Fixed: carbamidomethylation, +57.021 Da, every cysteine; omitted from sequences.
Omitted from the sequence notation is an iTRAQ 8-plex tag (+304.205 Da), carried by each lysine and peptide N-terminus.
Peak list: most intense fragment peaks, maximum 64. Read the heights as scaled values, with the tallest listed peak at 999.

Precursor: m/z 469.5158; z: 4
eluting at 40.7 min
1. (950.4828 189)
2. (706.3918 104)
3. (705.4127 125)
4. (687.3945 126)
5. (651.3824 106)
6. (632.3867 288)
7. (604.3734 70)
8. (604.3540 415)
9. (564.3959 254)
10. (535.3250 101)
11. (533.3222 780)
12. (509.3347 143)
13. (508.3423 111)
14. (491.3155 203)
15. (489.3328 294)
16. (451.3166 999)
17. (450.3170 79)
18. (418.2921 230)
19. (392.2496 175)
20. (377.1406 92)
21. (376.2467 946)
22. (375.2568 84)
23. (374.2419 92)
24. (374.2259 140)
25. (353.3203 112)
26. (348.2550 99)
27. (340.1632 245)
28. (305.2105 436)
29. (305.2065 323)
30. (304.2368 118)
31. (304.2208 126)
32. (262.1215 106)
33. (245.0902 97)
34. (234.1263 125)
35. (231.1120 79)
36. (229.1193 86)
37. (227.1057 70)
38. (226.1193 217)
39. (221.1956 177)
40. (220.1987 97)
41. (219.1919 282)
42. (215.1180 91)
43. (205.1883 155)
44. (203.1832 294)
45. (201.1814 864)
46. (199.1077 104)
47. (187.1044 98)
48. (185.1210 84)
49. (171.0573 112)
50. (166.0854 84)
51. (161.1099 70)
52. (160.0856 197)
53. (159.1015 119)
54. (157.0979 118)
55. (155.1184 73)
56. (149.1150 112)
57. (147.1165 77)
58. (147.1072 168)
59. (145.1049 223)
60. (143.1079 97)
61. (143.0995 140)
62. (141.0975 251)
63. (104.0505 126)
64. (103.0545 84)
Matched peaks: immonium M 104.0505; whole tag 305.2105; a1 348.2550; b1 376.2467; internal NFD 377.1406; y1 451.3166; b2 489.3328; y2 564.3959; b3 604.3540; b4-H2O 687.3945; b4 705.4127; b6 950.4828
Match: ALDTMNFDVIK, probability 0.99
PTMs: only the fixed ones; Chemical formula: C70[13C]14H139N19[15N]2O24S; Theoretical neutral mass: 1874.0433 Da; Mass error: -4.9 ppm; Matched intensity: 32%; Cleavages seen: 7 of 10; Precursor neutral mass: 1874.034 Da; Order not shown by the fragments: M5-N6, F7-V9

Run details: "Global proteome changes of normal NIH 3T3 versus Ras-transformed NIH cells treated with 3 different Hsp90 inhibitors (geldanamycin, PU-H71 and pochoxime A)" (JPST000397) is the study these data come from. Organism: Mus musculus. Sample conditions: material: cultured fibroblast cells; time: 24 h treatment; medium: DMEM with 10% fetal bovine serum; mixed in run: normal NIH-3T3 and Ras-transformed NIH-3T3 cells treated with vehicle (DMSO), geldanamycin, PU-H71 or pochoxime A. Proteins were proteolysed with trypsin. Instrument of acquisition: TripleTOF 5600.